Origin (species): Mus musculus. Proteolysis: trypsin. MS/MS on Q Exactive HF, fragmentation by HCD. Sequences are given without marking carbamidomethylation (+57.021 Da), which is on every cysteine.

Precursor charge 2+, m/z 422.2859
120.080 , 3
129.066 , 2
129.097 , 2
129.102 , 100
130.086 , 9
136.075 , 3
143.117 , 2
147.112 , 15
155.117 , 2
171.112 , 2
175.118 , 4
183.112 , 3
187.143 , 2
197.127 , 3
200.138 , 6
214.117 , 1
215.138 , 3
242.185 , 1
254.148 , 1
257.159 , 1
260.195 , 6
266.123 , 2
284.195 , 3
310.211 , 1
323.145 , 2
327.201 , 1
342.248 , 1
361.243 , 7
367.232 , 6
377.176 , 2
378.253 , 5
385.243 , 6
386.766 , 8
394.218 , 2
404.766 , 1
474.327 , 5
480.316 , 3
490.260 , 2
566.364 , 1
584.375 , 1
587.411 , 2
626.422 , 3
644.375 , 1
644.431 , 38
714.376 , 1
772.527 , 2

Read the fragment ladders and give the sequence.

The precursor at m/z 422.2859 with charge 2+ has a neutral mass of 842.557 Da.

y ions in order from the C-terminus, measured from water plus a proton (19.018):
y1 147.112: +128.094 = K
y2 260.195: +113.083 = L/I
y3 361.243: +101.048 = T
y4 474.327: +113.084 = L/I
y5 587.411: +113.084 = L/I
MH+ exceeds the last y ion by 256.15, corresponding to possibly K + Q

b ions, from the N-terminus, starting at a proton (1.007):
b2 257.159: +256.152 = possibly K + Q
b(n) 584.375: +327.216 = an unresolved gap
Subtract the last b ion from the whole peptide (MH+, less water): 241.18 = possibly K + L/I

What the steps support is [256.152]LLTLK; they leave the rest open. Leu and Ile weigh the same, so both are written L.

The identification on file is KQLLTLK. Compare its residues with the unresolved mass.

256.152 = KQ (calculated 256.154)
Calculated mass 842.559 Da; observed 842.557 Da.

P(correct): 0.99
Interpreted peaks: 129.102 y1-H2O, 130.086 y1-NH3, 147.112 y1, 242.185 y2-H2O, 257.159 b2, 260.195 y2, 342.248 a3, 361.243 y3, 474.327 y4, 566.364 b5-H2O, 584.375 b5, 587.411 y5